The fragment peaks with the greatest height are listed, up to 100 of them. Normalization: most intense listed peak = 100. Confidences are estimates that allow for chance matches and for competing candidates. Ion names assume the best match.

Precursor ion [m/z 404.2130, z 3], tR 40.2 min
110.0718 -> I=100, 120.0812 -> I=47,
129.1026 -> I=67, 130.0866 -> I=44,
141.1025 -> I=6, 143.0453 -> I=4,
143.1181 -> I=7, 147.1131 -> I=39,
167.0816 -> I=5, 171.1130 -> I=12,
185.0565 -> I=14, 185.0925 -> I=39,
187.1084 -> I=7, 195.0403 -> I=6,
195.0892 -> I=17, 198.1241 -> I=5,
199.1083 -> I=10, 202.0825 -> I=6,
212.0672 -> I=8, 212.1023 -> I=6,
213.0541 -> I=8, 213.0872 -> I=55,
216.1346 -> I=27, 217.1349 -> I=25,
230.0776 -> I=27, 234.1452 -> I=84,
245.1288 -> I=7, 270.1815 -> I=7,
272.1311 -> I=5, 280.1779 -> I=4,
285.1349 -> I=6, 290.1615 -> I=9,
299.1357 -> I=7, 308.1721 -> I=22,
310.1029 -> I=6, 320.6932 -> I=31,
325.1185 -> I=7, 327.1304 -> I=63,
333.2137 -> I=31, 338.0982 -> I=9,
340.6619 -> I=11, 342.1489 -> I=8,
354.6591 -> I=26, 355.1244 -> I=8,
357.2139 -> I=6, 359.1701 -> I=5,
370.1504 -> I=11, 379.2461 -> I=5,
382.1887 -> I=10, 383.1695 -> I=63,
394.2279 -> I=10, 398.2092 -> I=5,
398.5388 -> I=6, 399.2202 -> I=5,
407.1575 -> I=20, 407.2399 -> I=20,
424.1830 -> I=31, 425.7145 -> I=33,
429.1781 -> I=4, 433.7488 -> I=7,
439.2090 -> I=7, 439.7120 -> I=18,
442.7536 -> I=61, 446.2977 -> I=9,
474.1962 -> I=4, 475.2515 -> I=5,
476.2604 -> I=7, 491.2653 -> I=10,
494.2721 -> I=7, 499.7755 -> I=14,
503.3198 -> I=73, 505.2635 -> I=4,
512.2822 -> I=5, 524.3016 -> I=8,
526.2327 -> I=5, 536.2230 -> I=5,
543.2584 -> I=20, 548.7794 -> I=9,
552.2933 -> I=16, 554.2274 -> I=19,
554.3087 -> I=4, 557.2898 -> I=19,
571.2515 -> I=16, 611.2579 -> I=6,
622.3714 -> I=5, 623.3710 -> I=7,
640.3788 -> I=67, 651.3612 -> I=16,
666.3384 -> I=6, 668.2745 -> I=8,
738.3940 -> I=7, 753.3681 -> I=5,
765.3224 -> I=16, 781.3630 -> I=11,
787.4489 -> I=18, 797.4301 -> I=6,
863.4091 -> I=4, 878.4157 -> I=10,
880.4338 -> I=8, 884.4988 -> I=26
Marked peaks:
  147.1131 y1 +K
  234.1452 y2 +S
  333.2137 y3 +V
  446.2977 y4 +I
  503.3198 y5 +G
  640.3788 y6 +H
  320.6932 y6++
  787.4489 y7 +F
  394.2279 y7++
  884.4988 y8 +P
  442.7536 y8++
  499.7755 y9++ +N
  557.2898 y10++ +D
  213.0872 b2 +PD
  327.1304 b3 +N
  424.1830 b4 +P
  571.2515 b5 +F
  354.6591 b6++ +H
  383.1695 b7++ +G
  878.4157 b8 +I
  439.7120 b8++
  129.1026 y1-H2O
  130.0866 y1-NH3
  216.1346 y2-H2O
  622.3714 y6-H2O
  433.7488 y8-H2O++
  491.2653 y9-NH3++
  548.7794 y10-NH3++
  310.1029 b3-NH3
  407.1575 b4-NH3
  554.2274 b5-NH3
  185.0925 a2
  299.1357 a3
  543.2584 a5
  398.2092 p-H2O+++
  398.5388 p-NH3+++
  143.1181 int(GI-CO)
  171.1130 int(GI)
  187.1084 int(VS)
  195.0892 int(HG)
  202.0825 int(DN-CO)
  212.1023 int(NP)
  217.1349 int(PF-CO)
  230.0776 int(DN)
  245.1288 int(PF)
  270.1815 int(GIV)
  285.1349 int(FH)
  308.1721 int(HGI)
  357.2139 int(GIVS)
  359.1701 int(NPF)
  382.1887 int(PFH)
  407.2399 int(HGIV)
  439.2090 int(PFHG)
  474.1962 int(DNPF)
  552.2933 int(PFHGI)
  651.3612 int(PFHGIV)
  110.0718 imm(H)
  120.0812 imm(F)
Candidate: PDNPFHGIVSK (confidence 0.99)
Mods: none | Protein match: Vacuolar protein sorting-associated protein 53 homolog (VPS53, Q5VIR6) | Location: 413-423 | Stretches of unproven order: none

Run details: Biological source: Homo sapiens. Ion dissociation was performed by HCD.